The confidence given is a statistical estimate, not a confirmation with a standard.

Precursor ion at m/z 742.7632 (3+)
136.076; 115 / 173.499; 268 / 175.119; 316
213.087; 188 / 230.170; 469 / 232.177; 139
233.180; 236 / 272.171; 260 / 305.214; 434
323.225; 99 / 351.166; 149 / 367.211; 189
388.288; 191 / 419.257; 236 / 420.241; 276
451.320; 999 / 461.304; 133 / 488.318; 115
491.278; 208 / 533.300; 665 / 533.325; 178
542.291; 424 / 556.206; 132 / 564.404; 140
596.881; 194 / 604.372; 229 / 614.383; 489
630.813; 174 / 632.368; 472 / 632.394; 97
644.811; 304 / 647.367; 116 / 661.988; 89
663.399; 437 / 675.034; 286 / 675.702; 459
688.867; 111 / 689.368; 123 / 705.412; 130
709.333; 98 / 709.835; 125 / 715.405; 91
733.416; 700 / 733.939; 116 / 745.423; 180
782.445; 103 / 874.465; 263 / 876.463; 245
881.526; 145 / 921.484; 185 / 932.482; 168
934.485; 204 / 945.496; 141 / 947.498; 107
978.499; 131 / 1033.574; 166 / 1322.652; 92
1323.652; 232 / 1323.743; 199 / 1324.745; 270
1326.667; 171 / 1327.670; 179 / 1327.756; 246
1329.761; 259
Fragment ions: 451.320 (y1 +K(tmtpro)) | 663.399 (y3 +PD) | 596.881 (y5(2+) +PK(tmtpro)) | 420.241 (b1 +(tmtpro)-D) | 533.325 (b2 +L) | 632.394 (b3 +V) | 876.463 (b5 +ED) | 947.498 (b6 +A) | 782.445 (b9(2+) +SPK(tmtpro)) | 614.383 (b3-H2O) | 305.214 (whole tag)
Top hit: (tmtpro)-DLVEDASPK(tmtpro)PDK(tmtpro)
Chance of being right: 0.99
Modifications: a TMTpro tag on the N-terminus, a TMTpro tag on K9 and a TMTpro tag on K12 | Chemical formula: C80[13C]21H167N17[15N]6O31 | Monoisotopic mass: 2225.2725 Da | Intensity explained: 24% | Cleavages seen: 8 of 11 | From protein: A-kinase anchor protein SPHKAP (Sphkap, P0C6C0) | Location: 764-775 | Species: Rattus norvegicus | Stretches of unproven order: E4-D5, P8-K9, P10-D11

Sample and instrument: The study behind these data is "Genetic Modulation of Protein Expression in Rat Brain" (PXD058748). This one is from Rattus norvegicus. The sample: material: whole brain. Digestion enzyme: trypsin. Setup: Orbitrap Fusion, HCD.